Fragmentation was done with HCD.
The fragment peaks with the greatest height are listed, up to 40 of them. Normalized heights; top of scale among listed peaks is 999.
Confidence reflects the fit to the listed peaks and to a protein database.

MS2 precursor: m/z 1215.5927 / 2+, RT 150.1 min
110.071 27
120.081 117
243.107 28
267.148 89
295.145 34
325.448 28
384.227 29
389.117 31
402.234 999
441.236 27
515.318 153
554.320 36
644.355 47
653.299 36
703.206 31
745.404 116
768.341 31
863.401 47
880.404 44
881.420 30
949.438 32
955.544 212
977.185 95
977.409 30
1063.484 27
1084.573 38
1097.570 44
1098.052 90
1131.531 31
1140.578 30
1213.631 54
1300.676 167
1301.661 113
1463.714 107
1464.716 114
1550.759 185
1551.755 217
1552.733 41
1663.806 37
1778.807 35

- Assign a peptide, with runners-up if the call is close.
  1. FFTEQNLSYSEEPITEIPGTK, confident

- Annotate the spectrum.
  - y4, 402.234
- y5 +I, 515.318
- y6 +E, 644.355
- y7 +T, 745.404
- y9 +PI, 955.544
- y10 +E, 1084.573
- y11 +E, 1213.631
- y12 +S, 1300.676
- y13 +Y, 1463.714
- y14 +S, 1550.759
- b2 +FF, 295.145
- b5 +TEQ, 653.299
- b7 +NL, 880.404
- y4-H2O, 384.227
- b7-NH3, 863.401
- b8-H2O, 949.438
- a2, 267.148
- internal QN, 243.107
- internal EPIT, 441.236
- internal PITEI, 554.320
- immonium F, 120.081
- y13 13C, 1464.716
- y14 13C, 1551.755

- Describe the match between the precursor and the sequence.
  The theoretical m/z is 1215.5892, which gives an error of +2.9 ppm.